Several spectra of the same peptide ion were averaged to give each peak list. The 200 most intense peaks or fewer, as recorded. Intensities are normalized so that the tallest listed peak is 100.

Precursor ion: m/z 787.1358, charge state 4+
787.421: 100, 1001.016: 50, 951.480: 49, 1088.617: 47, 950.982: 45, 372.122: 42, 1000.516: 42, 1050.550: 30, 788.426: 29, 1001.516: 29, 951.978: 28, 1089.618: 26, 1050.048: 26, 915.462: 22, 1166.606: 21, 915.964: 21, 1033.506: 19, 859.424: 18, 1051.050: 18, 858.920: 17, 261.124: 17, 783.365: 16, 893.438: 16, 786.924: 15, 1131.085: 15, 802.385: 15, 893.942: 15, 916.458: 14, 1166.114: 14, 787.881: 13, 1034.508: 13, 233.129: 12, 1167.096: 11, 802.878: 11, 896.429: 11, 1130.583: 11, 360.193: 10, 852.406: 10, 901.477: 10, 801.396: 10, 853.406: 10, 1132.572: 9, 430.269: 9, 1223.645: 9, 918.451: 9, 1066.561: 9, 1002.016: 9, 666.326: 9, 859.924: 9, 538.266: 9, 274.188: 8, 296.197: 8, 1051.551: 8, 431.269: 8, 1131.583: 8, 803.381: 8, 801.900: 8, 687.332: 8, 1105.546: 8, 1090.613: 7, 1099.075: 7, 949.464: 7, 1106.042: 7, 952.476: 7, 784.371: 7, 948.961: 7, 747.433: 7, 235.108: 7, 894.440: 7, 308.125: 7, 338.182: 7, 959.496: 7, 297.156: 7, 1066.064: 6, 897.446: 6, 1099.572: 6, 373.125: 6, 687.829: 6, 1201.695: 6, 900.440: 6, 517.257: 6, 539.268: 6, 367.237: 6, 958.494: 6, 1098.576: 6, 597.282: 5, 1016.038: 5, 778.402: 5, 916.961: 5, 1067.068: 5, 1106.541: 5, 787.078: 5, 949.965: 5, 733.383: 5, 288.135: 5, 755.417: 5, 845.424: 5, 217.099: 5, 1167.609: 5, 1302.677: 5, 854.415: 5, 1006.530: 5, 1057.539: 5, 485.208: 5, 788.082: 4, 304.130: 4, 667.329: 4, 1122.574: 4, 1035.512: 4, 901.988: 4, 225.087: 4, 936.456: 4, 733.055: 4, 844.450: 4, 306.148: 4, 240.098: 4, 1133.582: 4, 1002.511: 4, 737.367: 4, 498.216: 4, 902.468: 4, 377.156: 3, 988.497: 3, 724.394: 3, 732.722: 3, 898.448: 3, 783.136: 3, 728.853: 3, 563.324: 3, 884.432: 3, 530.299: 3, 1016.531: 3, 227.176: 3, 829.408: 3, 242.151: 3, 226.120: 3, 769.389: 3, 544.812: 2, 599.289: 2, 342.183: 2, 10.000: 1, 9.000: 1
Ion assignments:
y2 +YR 338.182
y3 +C(cam) 498.216
y4 +V 597.282
y5 +W 783.365
y8 +VHL 1132.572
y11^2 +PWW 801.396
y13^2 +PS 893.438
y17^2 1105.546
y17^3 737.367
b8 936.456
b9 +P 1033.506
b9^2 517.257
y13-H2O^2 884.432
y14-NH3^2 948.961
b2-H2O 240.098
b3-H2O 377.156
b8-H2O 918.451
y5 M+1 784.371
y11^2 M+1 801.900
y13^2 M+1 893.942
y13^2 M+2 894.440
y14-NH3^2 M+1 949.464
y14-NH3^2 M+2 949.965
b9 M+1 1034.508
b9 M+2 1035.512
y17^2 M+1 1106.042
y17^2 M+2 1106.541
y8 M+1 1133.582
Sequence: EQHGENKLPAQQPSPWWVHLWVC(cam)YR (very likely, 90%)
Molecular formula: C145H205N41O37S
Monoisotopic mass: 3144.5141 Da
Backbone bonds with an ion: 9 of 24
Organism: Escherichia coli

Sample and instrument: Organism: Escherichia coli. Fragmentation method: HCD.